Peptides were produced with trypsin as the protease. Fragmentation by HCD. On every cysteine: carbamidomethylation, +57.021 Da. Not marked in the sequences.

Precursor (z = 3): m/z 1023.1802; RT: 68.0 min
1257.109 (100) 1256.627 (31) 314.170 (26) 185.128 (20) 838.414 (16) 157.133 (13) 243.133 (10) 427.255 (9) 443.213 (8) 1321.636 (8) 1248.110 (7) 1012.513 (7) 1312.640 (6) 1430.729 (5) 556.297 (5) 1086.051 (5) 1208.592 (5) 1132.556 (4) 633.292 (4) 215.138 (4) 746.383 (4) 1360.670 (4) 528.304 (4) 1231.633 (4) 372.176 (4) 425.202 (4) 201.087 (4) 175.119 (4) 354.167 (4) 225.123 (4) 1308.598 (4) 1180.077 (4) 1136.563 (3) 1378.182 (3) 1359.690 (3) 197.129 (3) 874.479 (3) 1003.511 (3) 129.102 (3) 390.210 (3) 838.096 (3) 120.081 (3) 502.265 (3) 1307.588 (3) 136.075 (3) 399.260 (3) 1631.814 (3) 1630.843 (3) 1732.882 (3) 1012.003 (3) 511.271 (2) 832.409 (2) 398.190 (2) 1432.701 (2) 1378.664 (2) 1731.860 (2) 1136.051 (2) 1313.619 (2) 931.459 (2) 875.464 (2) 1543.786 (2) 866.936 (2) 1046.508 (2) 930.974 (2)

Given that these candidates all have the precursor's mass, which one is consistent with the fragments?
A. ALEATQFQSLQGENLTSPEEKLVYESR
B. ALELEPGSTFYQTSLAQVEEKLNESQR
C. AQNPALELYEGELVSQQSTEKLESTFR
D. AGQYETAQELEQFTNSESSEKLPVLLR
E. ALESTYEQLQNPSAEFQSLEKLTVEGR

Answer: B
Matched b and y ions stand at 4 for A, 22 for B, 1 for C, 1 for D and 3 for E.

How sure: very strong
Matched peaks:
* 1256.627 = y22(2+)
* 314.170 = b3
* 185.128 = b2
* 157.133 = a2
* 243.133 = internal-LE
* 427.255 = b4
* 1248.110 = y22-NH3(2+)
* 1312.640 = y23-NH3(2+)
* 1430.729 = y12
* 556.297 = b5
* 1208.592 = b11
* 1132.556 = y9
* 633.292 = y5
* 215.138 = internal-LE-CO
* 746.383 = y6
* 528.304 = a5
* 1231.633 = y10
* 372.176 = internal-ELE
* 175.119 = y1
* 354.167 = internal-ELE-H2O
* 225.123 = internal-LE-H2O
* 1359.690 = y11
* 874.479 = y7
* 1003.511 = y8
* 390.210 = y3
* 120.081 = imm(F)
* 502.265 = y8(2+)
* 136.075 = imm(Y)
* 399.260 = a4
* 1630.843 = y14
* 1012.003 = y17(2+)
* 1731.860 = y15
* 1136.051 = y19(2+)
* 1543.786 = y13